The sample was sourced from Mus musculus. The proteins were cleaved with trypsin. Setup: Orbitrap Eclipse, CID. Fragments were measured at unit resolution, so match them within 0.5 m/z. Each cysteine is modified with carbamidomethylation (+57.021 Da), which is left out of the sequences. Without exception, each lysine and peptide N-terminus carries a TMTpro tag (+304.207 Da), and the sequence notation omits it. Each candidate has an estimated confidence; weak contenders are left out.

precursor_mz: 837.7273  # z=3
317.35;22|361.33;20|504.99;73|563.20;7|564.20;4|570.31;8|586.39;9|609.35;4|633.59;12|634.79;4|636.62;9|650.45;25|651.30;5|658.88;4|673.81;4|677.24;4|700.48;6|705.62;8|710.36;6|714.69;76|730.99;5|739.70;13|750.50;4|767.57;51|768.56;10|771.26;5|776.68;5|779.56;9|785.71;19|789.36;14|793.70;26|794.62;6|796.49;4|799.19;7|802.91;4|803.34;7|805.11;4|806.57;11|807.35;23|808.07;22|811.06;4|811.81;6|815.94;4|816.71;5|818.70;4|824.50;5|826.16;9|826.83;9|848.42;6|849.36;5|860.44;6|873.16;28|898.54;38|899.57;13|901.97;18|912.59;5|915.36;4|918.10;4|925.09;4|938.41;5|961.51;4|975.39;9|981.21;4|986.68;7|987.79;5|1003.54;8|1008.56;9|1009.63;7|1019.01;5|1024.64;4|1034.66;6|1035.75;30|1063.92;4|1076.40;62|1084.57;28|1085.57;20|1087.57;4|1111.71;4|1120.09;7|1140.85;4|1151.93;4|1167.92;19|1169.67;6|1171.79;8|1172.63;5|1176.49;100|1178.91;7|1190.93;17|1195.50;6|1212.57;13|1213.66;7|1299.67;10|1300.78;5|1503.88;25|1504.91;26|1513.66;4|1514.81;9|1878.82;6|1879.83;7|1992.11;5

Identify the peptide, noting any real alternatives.
RGDYPDYQQWMGFSDSVR 99%

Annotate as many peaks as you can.
y3 (361.33), y6 (710.36), y7 (767.57), y8 (898.54), y9 (1084.57), y10 (1212.57), y12 (1503.88), y15 (1878.82), b3 (633.59), b3^2 (317.35), b4 (796.49), b6 (1008.56), b6^2 (504.99), b7 (1171.79), b7^2 (586.39), b8 (1299.67), b8^2 (650.45), b9^2 (714.69), b10^2 (807.35), b11^2 (873.16), b13^2 (975.39), b15^2 (1076.40), y7-NH3 (750.50), b4-NH3 (779.56), b3 isotope (634.79), y7 isotope (768.56), y8 isotope (899.57), y9 isotope (1085.57), b7 isotope (1172.63), y10 isotope (1213.66), b8 isotope (1300.78), y12 isotope (1504.91), y15 isotope (1879.83)